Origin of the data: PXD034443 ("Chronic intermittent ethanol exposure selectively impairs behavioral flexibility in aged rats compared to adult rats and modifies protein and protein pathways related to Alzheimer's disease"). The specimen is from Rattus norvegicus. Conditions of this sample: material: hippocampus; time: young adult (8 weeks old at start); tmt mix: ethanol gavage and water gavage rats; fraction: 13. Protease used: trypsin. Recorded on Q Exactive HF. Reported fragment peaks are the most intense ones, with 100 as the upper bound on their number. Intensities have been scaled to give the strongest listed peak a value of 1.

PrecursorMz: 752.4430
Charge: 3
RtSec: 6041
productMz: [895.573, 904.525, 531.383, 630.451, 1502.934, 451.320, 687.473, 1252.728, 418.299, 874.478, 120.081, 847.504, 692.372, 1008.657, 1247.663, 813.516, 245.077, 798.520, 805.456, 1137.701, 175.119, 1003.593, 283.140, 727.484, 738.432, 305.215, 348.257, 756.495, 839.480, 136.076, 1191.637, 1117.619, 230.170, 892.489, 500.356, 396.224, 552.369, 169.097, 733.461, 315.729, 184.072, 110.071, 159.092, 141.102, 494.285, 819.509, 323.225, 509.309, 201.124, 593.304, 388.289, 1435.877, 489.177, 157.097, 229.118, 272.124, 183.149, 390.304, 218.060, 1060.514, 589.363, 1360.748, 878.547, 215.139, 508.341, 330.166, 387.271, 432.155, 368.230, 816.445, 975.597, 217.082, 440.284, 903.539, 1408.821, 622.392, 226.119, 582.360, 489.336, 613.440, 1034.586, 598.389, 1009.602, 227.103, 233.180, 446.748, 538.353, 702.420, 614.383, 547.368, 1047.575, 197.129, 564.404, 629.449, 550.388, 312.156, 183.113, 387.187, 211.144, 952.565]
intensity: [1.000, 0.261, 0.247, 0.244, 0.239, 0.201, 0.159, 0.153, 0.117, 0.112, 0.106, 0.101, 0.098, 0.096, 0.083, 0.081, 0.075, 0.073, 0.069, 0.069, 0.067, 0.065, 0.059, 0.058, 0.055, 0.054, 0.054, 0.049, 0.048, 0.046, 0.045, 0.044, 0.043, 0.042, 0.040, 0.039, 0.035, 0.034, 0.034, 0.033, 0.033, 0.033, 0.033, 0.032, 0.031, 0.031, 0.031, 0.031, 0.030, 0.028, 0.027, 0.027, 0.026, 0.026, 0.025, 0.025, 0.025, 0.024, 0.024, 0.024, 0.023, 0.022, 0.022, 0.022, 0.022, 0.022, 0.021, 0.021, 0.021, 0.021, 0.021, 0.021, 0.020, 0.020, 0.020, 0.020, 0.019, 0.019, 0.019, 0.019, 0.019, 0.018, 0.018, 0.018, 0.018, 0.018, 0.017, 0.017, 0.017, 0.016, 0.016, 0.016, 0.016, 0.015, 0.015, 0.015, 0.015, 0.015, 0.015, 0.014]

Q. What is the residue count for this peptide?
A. Length: 18 residues.

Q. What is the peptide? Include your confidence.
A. [+304.2071]-ILVGC[+57.0215]GVDELPANILLVR, probability 99%

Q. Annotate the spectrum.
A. 141.102: int PA-CO; 157.097: int VG; 169.097: int PA; 175.119: y1; 183.149: int LP-CO; 211.144: int LP; 217.082: int DE-CO; 218.060: int GC[+57.0215]; 245.077: int DE; 272.124: int GVD; 283.140: int PAN; 305.215: tag ion; 387.271: y3; 390.304: a1; 396.224: int LPAN; 418.299: b1; 432.155: int C[+57.0215]GVD; 500.356: y4; 509.309: int PANIL; 531.383: b2; 613.440: y5; 622.392: int PANILL; 630.451: b3; 687.473: b4; 727.484: y6; 798.520: y7; 819.509: a5; 847.504: b5; 878.547: y8-NH3; 895.573: y8; 904.525: b6; 975.597: a7; 1003.593: b7; 1008.657: y9; 1137.701: y10; 1247.663: b9; 1252.728: y11; 1360.748: b10; 1408.821: y13